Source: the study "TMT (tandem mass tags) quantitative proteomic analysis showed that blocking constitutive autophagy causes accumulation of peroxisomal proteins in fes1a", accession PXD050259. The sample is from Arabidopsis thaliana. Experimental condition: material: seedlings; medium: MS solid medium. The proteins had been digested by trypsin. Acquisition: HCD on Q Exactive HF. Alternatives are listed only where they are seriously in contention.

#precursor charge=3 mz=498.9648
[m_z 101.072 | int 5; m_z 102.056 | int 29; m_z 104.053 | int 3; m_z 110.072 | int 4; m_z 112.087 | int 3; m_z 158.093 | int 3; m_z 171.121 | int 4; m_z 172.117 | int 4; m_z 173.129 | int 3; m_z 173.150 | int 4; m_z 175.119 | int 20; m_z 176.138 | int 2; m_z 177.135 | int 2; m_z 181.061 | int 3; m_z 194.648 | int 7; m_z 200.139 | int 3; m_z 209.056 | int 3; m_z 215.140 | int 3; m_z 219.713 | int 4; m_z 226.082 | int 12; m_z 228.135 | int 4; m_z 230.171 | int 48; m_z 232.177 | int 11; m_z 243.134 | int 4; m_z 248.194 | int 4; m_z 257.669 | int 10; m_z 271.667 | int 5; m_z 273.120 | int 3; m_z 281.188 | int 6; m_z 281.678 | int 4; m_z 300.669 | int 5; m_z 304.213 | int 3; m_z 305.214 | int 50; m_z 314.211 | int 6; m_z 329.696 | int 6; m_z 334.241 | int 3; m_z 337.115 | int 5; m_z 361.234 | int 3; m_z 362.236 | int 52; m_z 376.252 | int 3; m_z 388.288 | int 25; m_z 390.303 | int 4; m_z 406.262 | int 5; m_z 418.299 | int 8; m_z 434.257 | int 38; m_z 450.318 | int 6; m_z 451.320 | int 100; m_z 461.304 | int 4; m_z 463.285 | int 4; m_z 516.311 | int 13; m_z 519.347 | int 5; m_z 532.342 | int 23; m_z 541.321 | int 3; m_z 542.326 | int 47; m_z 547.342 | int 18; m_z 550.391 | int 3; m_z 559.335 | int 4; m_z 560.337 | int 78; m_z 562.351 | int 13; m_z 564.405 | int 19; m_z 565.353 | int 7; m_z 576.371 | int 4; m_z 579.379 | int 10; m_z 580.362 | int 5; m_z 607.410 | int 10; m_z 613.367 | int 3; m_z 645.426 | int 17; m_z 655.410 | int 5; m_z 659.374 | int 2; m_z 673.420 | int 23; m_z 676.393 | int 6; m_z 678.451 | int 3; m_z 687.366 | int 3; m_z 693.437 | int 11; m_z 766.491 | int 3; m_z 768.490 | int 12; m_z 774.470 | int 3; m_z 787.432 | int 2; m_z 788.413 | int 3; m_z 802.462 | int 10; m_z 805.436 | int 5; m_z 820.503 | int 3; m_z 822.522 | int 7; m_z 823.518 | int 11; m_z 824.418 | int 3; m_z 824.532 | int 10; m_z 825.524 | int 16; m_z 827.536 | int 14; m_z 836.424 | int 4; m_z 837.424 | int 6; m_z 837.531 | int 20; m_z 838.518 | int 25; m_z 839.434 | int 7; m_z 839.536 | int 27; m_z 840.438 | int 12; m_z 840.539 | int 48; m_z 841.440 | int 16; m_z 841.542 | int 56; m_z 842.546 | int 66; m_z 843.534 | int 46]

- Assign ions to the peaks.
  101.072 immonium Q, 102.056 immonium E, 281.678 y2-NH3²⁺, 305.214 tag ion, 334.241 a1, 362.236 b1, 451.320 y1, 532.342 a3, 542.326 b3-H2O, 560.337 b3, 562.351 y2-NH3, 579.379 y2, 645.426 a4, 655.410 b4-H2O, 673.420 b4, 676.393 y3-NH3, 774.470 a5, 802.462 b5, 805.436 y4-NH3

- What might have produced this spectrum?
  * [+304.2071]-GPTLENQK[+304.2071] (99%)

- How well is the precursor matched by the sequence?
  Calc. m/z 498.9639, error +1.8 ppm.

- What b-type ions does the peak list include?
  b1, b3, b4 and b5.

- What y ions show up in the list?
  y1 and y2.

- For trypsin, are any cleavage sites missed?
  There are none.